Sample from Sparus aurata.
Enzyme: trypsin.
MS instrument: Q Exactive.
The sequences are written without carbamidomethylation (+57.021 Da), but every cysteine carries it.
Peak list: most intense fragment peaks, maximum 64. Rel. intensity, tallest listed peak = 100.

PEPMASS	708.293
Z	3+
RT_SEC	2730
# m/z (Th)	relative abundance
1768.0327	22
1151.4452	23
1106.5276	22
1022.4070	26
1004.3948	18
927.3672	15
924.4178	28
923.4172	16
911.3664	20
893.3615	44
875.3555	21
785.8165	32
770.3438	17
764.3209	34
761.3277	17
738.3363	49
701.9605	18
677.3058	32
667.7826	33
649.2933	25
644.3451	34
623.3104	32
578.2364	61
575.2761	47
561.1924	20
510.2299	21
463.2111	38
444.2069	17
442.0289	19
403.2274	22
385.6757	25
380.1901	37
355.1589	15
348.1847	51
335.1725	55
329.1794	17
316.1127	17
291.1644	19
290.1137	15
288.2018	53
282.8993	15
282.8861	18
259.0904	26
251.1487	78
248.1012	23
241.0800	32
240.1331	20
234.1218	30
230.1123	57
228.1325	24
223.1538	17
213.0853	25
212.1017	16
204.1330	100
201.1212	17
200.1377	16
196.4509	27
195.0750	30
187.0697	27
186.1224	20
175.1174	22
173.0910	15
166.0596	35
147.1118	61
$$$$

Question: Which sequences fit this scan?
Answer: {"TQVDVENGEEEEDDAQMGK": "almost certain, 99%"}

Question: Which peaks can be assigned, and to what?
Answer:
  147.11 y1
  186.12 y2-H2O
  204.13 y2
  212.10 b2-H2O
  213.09 b2-NH3
  230.11 b2
  316.11 int(GEE)
  329.18 b3
  335.17 y3
  444.21 b4
  649.29 y6
  764.32 y7
  875.36 y8-H2O
  893.36 y8
  1004.39 y9-H2O
  1022.41 y9
  1151.45 y10

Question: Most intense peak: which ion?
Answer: The peak at m/z 204.1330 is the ion y2, which here means the last 2 residues (GK), charge 1+.

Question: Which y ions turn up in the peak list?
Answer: y1, y2, y3, y6, y7, y8, y9 and y10.

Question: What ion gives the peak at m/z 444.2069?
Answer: What appears at m/z 444.2069 is b4, namely the first 4 residues (TQVD), charge 1+.

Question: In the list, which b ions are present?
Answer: b2, b3 and b4.